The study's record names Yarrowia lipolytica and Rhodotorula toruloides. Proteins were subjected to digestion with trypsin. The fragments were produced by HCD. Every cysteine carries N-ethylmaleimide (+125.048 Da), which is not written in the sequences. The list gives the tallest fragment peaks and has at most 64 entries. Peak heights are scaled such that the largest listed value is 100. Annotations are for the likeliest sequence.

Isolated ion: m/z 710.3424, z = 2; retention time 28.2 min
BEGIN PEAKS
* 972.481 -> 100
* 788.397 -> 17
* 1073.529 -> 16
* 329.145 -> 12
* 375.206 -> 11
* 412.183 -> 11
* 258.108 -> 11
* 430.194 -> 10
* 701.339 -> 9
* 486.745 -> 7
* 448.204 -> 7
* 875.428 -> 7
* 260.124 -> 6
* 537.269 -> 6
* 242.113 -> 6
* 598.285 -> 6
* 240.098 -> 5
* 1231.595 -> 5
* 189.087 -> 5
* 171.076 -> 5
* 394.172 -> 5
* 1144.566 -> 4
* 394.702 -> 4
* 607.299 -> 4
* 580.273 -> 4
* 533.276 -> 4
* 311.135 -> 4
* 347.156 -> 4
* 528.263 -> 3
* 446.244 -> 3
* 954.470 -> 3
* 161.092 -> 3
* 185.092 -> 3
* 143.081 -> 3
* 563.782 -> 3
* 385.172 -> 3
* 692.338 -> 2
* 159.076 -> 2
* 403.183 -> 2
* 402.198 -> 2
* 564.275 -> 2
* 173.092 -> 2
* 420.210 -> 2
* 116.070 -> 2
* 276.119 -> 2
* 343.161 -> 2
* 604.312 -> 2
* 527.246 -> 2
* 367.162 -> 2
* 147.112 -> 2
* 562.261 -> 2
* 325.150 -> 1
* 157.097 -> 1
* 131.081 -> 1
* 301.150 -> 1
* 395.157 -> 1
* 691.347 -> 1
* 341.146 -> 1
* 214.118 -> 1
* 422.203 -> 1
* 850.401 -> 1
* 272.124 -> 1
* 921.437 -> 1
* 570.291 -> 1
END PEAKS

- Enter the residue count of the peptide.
  Residue count: 15.

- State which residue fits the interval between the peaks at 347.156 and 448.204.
  A difference of 101.048 is observed; it matches threonine (T), residue mass 101.048.

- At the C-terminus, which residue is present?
  Lysine, K.

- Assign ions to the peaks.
  147.11 is y(1) +K, 375.21 is y(3) +PM, 446.24 is y(4) +A, 533.28 is y(5) +S, 604.31 is y(6) +A, 691.35 is y(7) +S, 788.40 is y(8) +P, 394.70 is y(8)^2, 875.43 is y(9) +S, 972.48 is y(10) +P, 486.75 is y(10)^2, 1073.53 is y(11) +T, 537.27 is y(11)^2, 1144.57 is y(12) +A, 1231.60 is y(13) +S, 189.09 is b(2) +ST, 276.12 is b(3) +S, 347.16 is b(4) +A, 448.20 is b(5) +T, 954.47 is y(10)-H2O, 528.26 is y(11)-H2O^2, 563.78 is y(12)-H2O^2, 564.28 is y(12)-NH3^2, 607.30 is y(13)-H2O^2, 171.08 is b(2)-H2O, 258.11 is b(3)-H2O, 329.15 is b(4)-H2O, 430.19 is b(5)-H2O, 527.25 is b(6)-H2O, 161.09 is a(2), 420.21 is a(5), 701.34 is parent-H2O^2, 131.08 is internal SA-CO, 157.10 is internal PS-CO, 159.08 is internal SA, 173.09 is internal AT, 185.09 is internal PS, 242.11 is internal TSA-H2O, 260.12 is internal TSA, 272.12 is internal SPS, 343.16 is internal SPSA

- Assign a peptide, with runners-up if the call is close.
  STSATPSPSASAPMK (prob. 0.98)

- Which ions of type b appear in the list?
  b2, b3, b4 and b5.

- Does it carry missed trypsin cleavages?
  The peptide contains none.